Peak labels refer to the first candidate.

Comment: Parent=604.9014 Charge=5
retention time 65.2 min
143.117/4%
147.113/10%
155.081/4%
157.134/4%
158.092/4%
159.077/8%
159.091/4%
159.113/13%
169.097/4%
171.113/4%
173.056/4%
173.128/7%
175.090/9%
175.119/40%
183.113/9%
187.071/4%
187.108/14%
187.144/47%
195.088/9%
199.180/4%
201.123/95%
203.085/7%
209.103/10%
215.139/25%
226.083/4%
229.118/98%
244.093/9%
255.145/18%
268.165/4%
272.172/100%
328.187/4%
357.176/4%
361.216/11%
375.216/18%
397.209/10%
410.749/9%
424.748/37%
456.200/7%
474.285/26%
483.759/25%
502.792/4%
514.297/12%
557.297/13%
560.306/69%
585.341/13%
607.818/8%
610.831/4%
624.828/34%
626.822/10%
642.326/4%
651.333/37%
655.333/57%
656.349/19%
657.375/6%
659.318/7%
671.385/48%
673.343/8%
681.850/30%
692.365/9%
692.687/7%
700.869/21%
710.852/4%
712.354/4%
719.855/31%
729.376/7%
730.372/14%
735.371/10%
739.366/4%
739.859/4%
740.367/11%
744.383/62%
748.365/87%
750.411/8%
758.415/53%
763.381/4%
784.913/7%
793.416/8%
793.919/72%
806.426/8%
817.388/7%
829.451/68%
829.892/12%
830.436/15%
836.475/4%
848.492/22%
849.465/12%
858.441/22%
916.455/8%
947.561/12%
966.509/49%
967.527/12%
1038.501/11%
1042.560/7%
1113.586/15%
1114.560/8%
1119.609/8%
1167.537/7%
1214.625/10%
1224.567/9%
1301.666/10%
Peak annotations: y1 +R = 175.119, y2 +P = 272.172, y4 +LE = 514.297, y5 +A = 585.341, y11++ = 626.822, y12++ +G = 655.333, y13++ +E = 719.855, y14++ +G = 748.365, y15++ +Y = 829.892, b2 +HG = 195.088, b6++ = 375.216, b7 +V = 848.492, b7++ = 424.748, b8 +V = 947.561, b8++ = 474.285, b9++ +G = 502.792, b10 +D = 1119.609, b10++ = 560.306, b11++ +E = 624.828, b12++ +N = 681.850, b13++ +Y = 763.381, y1-NH3 = 158.092, y2-NH3 = 255.145, y13-H2O++ = 710.852, y14-H2O++ = 739.366, y14-NH3++ = 739.859, b12-NH3++ = 673.343, internal GEG-H2O = 226.083, internal GEG = 244.093, Imm-W = 159.091
Best candidate: HGIRWVVVGDENYGEGSSREHAALEPR 99%
Molecular formula: C130H198N42O42
Monoisotopic mass: 3019.4649 Da
Share of listed intensity explained: 37%
Protein: Aconitate hydratase, mitochondrial (ACO2, A0A9L0RDF4)
Residues: 684-710
Organism: Equus caballus
Measured neutral mass: 3019.471 Da
Stretches of unproven order: H1-G2, I3-V6, S17-A22, L24-E25

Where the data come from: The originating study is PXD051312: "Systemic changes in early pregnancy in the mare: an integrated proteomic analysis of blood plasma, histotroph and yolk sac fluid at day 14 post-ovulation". The biological material was derived from Equus caballus. Cleaved with trypsin. Fragmented using HCD.